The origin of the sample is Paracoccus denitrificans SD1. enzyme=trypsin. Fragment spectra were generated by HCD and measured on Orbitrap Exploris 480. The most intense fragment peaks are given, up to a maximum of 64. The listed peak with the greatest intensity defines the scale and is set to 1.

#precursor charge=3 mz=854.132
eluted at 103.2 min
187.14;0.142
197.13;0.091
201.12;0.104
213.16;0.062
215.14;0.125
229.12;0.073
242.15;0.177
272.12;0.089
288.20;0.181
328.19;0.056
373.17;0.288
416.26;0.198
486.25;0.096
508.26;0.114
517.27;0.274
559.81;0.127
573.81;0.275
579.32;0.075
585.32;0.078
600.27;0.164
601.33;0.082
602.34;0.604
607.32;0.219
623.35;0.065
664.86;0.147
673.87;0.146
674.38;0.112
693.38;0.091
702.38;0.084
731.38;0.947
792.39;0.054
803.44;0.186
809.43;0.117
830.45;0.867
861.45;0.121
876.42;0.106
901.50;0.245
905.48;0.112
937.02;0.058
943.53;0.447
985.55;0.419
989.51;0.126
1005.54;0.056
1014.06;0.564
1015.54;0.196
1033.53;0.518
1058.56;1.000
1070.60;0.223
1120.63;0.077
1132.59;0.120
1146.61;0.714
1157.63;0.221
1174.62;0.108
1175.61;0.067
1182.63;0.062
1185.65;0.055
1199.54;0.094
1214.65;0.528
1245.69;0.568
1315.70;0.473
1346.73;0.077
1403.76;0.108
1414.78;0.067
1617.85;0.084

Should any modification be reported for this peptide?
No modifications to list.

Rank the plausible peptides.
LQVEHPVTELVTGVDLVEWQLR (99%)

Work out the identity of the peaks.
- y2, 288.20
- y3, 416.26
- y4, 602.34
- y5, 731.38
- y6, 830.45
- y7, 943.53
- y8, 1058.56
- y9, 1157.63
- y9++, 579.32
- y10, 1214.65
- y11, 1315.70
- y12, 1414.78
- b2, 242.15
- b5, 607.32
- b7, 803.44
- b9, 1033.53
- b9++, 517.27
- b10, 1146.61
- b10++, 573.81
- b11, 1245.69
- b11++, 623.35
- b12, 1346.73
- b12++, 673.87
- b13, 1403.76
- b13++, 702.38
- b15, 1617.85
- b15++, 809.43
- y4-NH3, 585.32
- b9-H2O++, 508.26
- b12-H2O++, 664.86
- b13-H2O++, 693.38
- a9, 1005.54
- internal-PV, 197.13
- internal-VT, 201.12
- internal-LV, 213.16
- internal-VE, 229.12
- internal-GVD, 272.12
- internal-VDL, 328.19
- internal-TGVD, 373.17

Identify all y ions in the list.
y2, y3, y4, y5, y6, y7, y8, y9, y10, y11 and y12.

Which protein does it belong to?
3-methylcrotonoyl-CoA carboxylase, alpha subunit (Pden_3639, A1B862), residues 297 to 318.